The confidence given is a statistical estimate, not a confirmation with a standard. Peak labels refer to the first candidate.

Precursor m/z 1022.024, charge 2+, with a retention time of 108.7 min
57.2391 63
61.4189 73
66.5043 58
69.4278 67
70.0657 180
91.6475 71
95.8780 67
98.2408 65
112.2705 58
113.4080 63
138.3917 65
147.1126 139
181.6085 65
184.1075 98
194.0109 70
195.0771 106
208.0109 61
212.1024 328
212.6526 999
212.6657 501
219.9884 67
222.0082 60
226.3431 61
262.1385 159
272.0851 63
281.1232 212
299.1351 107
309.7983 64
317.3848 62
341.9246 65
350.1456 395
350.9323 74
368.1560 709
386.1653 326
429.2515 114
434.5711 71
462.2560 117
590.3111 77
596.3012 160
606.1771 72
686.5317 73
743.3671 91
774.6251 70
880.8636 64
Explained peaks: 147.1126 [y1]; 262.1385 [y2]; 462.2560 [y4]; 590.3111 [y5]; 212.1024 [b2]; 299.1351 [b3]; 386.1653 [b4]; 596.3012 [b6]; 743.3671 [b7]; 195.0771 [b2-NH3]; 281.1232 [b3-H2O]; 368.1560 [b4-H2O]; 184.1075 [a2]; 70.0657 [P immonium]
Suggested sequence: NPSSPLFANVPESIQSLDK
Probability: 99%
Other candidates: none found
Modified residues: none
Chemical formula: C90H143N23O31
Theoretical neutral mass: 2042.0320 Da
Explained intensity: 43%
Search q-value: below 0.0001
Taxon: Cryptococcus neoformans
Precursor neutral mass: 2042.033 Da

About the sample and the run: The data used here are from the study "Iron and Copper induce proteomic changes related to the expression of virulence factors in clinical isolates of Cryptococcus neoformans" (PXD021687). Derived from Cryptococcus neoformans VNI. Experimental condition: strain: clinical isolate 2807 (VNI); material: cytoplasmic protein extract of yeast cells; medium: minimal medium. Proteins were digested with trypsin. The experiment used Q Exactive HF as its mass spectrometer.